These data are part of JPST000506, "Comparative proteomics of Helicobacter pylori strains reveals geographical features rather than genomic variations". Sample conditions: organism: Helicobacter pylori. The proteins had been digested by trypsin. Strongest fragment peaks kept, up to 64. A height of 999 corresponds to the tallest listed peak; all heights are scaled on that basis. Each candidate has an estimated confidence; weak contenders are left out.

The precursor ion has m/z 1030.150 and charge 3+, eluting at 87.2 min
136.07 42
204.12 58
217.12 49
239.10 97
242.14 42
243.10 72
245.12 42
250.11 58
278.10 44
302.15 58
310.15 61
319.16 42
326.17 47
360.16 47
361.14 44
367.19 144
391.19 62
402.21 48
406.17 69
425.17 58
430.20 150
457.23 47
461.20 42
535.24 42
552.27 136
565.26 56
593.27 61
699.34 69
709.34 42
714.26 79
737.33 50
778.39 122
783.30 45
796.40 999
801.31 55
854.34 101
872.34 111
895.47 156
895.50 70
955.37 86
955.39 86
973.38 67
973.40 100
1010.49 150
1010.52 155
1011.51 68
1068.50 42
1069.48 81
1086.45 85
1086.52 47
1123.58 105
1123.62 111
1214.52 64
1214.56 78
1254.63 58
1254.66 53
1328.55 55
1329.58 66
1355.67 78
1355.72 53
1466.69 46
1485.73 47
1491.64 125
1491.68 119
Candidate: THADSSDSATLQNYIETMLDVPFGQYGK
Chance of being right: 0.99
Molecular formula: C134H202N34O48S; Intensity explained: 61%; Bond coverage: 19 of 27; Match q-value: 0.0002; Taxon: Helicobacter pylori; Measured neutral mass: 3087.428 Da
Fragment assignments: 367.19 y3+, 552.27 y5+, 699.34 y6+, 796.40 y7+, 895.47 y8+, 1010.49 y9+, 1123.58 y10+, 1254.63 y11+, 1355.67 y12+, 310.15 b3+, 425.17 b4+, 714.26 b7+, 801.31 b8+, 872.34 b9+, 973.38 b10+, 1086.45 b11+, 1214.52 b12+, 1328.55 b13+, 1491.64 b14+, 1466.69 y13-H2O+, 783.30 b8-H2O+, 854.34 b9-H2O+, 955.37 b10-H2O+, 737.33 b14-H2O++, 360.16 int MLD, 391.19 int NYI, 406.17 int QNY, 430.20 int PFGQ, 461.20 int TMLD, 593.27 int PFGQY